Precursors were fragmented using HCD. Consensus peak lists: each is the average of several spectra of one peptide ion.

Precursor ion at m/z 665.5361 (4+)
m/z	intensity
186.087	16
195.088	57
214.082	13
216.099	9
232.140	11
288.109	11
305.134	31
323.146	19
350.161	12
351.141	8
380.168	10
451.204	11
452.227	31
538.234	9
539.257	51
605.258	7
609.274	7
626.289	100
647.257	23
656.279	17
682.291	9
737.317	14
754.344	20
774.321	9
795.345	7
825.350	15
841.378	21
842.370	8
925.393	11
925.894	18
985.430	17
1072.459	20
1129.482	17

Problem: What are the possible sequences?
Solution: {"GQHGASSGQSSSHGQHGSGSSQSSGYGR": "near certain"}

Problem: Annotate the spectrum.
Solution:
ion	m/z
b2	186.087
internal HG	195.088
internal QS	216.099
y2	232.140
b3-H2O	305.134
b3	323.146
b4	380.168
b5	451.204
y4	452.227
b6	538.234
y5	539.257
y6	626.289
b8	682.291
y7-NH3	737.317
y7	754.344
y26+++	825.350
y8	841.378
y8 isotope	842.370
y19++	925.393
y19++ isotope	925.894
y10	985.430
y11	1072.459
y12	1129.482

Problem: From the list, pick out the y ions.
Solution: y2, y4, y5, y6, y7, y8, y10, y11, y12, y19 and y26.

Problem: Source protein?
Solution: Hornerin (HRNR, Q86YZ3), residues 1090 to 1117.

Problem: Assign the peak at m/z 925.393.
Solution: The ion at m/z 925.393 is y19++, corresponding to the last 19 residues (SSSHGQHGSGSSQSSGYGR), charge 2+.